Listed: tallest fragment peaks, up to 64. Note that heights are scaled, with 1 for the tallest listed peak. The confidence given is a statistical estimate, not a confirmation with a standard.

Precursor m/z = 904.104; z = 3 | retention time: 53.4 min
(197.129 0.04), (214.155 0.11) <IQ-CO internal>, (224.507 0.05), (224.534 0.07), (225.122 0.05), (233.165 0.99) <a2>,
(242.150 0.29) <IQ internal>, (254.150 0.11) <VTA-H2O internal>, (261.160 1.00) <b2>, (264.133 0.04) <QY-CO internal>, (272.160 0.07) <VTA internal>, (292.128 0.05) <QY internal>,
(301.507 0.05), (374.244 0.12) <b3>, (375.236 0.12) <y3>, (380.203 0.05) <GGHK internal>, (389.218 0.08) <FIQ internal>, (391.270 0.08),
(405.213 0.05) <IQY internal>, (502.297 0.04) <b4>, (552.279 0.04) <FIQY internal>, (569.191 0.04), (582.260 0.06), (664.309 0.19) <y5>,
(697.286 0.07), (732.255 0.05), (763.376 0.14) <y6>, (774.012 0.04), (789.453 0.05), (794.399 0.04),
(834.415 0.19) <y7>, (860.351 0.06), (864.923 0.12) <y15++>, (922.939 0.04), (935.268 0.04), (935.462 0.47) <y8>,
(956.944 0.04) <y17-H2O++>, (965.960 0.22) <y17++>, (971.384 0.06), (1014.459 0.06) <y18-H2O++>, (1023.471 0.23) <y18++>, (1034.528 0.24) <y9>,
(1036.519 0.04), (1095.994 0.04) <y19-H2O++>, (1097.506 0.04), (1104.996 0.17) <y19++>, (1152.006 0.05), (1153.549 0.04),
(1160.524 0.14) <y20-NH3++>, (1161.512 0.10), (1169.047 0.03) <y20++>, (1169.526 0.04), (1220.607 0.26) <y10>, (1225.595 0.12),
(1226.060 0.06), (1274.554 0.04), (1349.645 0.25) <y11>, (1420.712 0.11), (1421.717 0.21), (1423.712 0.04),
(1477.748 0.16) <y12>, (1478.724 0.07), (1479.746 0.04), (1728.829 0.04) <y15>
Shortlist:
1) LFIQYN[Deamidated]SDGGHKEWVTAVC[Carbamidomethyl]ESIR (98%)
Mods: deamidation on N6 and carbamidomethylation on C19 | Calculated mass: 2709.2857 Da | Explained intensity: 77% | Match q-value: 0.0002 | Precursor neutral mass: 2709.290 Da | Residues whose order the peaks leave open: L1-F2, S7-D8, G9-H11, C19-E20, S21-R23

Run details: Sample species: Streptomyces peucetius subsp. caesius. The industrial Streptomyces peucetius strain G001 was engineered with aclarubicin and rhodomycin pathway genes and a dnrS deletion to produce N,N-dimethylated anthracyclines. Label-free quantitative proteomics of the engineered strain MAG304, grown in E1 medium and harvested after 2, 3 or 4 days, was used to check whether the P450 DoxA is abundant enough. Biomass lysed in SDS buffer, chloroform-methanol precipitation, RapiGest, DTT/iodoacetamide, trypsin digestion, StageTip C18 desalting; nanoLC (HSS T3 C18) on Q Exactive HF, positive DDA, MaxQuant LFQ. The enzyme used for digestion was trypsin. The instrument was Q Exactive HF, and the fragmentation method was HCD.